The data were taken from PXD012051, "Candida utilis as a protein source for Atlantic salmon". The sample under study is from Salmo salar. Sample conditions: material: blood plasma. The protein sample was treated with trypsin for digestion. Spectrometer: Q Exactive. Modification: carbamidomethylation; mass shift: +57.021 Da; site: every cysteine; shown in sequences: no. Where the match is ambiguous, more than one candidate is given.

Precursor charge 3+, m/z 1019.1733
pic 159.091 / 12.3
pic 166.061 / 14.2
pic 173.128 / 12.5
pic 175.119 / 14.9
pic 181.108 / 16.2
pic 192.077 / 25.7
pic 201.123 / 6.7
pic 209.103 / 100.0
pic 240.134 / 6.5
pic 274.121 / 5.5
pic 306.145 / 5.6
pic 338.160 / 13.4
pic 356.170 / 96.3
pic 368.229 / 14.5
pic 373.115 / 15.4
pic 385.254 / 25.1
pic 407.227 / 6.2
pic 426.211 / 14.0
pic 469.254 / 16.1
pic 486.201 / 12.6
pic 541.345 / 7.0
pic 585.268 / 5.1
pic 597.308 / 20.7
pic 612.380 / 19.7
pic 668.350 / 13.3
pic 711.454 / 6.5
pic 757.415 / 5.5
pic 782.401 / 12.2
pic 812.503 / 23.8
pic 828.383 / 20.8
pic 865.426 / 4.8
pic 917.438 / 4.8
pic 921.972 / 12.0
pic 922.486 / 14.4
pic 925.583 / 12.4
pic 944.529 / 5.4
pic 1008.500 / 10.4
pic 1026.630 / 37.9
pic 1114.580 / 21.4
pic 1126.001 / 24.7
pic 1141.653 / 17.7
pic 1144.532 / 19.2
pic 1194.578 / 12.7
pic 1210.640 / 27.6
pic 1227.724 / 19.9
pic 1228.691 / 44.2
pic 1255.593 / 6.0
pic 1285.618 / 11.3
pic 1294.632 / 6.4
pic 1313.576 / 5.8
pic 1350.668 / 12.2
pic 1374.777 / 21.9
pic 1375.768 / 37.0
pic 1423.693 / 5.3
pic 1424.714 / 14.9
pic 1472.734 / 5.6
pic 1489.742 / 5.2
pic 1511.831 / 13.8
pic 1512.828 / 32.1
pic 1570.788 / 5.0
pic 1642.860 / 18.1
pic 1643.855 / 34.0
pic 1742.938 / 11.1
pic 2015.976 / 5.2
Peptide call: AHFLQACPDCLVMHFSN[Deamidated]TITVAGVPIR
Reliability: 0.99
Elemental formula: C135H211N37O38S3
Calculated mass: 3054.4878 Da
Mass error: +3.4 ppm
Share of listed intensity explained: 68%
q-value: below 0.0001
Protein match: Saxitoxin and tetrodotoxin-binding protein 1 (LOC106611802, A0A1S3SU51)
Species: Salmo salar
Precursor neutral mass: 3054.498 Da
Assignments: internal TV-CO 173.128, y1 175.119, a2 181.108, internal TV 201.123, b2 209.103, internal CL 274.121, b3-H2O 338.160, b3 356.170, y3-NH3 368.229, internal CPD 373.115, y3 385.254, b4 469.254, internal PDCL 486.201, y5 541.345, internal PDCLV 585.268, b5 597.308, y6 612.380, b6 668.350, y7 711.454, y8 812.503, b7 828.383, y9 925.583, y10 1026.630, y20(2+) 1114.580, y11 1141.653, y21(2+) 1194.578, y12 1228.691, y23-NH3(2+) 1285.618, b11 1313.576, y24(2+) 1350.668, y13 1375.768, y14 1512.828, y15 1643.855, y16 1742.938